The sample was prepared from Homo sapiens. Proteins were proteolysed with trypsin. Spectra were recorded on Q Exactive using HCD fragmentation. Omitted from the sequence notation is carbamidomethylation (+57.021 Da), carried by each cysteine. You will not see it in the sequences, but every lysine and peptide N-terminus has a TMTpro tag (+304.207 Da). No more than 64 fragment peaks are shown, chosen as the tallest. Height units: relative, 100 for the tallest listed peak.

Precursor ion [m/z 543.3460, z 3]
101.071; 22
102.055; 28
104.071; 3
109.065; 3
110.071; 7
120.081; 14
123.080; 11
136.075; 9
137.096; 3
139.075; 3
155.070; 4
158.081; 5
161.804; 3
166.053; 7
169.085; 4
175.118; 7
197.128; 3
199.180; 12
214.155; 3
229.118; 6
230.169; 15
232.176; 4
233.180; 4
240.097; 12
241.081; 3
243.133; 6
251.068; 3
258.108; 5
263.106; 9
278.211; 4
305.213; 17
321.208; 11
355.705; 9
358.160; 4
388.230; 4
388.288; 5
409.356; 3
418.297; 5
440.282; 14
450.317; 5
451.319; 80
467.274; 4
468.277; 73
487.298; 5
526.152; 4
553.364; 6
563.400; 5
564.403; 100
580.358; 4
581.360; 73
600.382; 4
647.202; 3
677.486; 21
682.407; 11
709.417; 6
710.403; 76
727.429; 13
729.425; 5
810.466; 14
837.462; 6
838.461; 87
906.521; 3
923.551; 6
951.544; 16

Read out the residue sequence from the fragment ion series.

From precursor m/z 543.3460 and charge 3+, the neutral mass comes to 1627.016 Da.

y-ion series, C-terminus onward, starting at 19.018 (water plus a proton):
y1 451.319: +432.301 = K(+304.21)
y2 564.403: +113.084 = L/I
y3 677.486: +113.083 = L/I
Subtract the last y ion from the whole peptide (MH+): 950.54 = an unread stretch

In the b series, reading runs from the N-terminus and begins at a proton (1.007):
b1 468.277: +467.270 = Y with the terminal +304.21
b2 581.360: +113.083 = L/I
b3 710.403: +129.043 = E
b4 838.461: +128.058 = Q
b5 951.544: +113.083 = L/I
Last b ion to MH+ minus water: 658.47 = an unread stretch

The matching sequence is YLEQLILK, which has a calculated mass of 1627.021 Da. Caveat: nothing in these steps tells L from I.

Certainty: 0.99
Peak assignments: 101.071 immonium Q; 102.055 immonium E; 136.075 immonium Y; 240.097 int(EQ-18); 243.133 int(LE); 258.108 int(EQ); 305.213 intact tag; 440.282 a1; 451.319 y1; 468.277 b1; 553.364 a2; 564.403 y2; 581.360 b2; 677.486 y3; 682.407 a3; 710.403 b3; 810.466 a4; 838.461 b4; 923.551 a5; 951.544 b5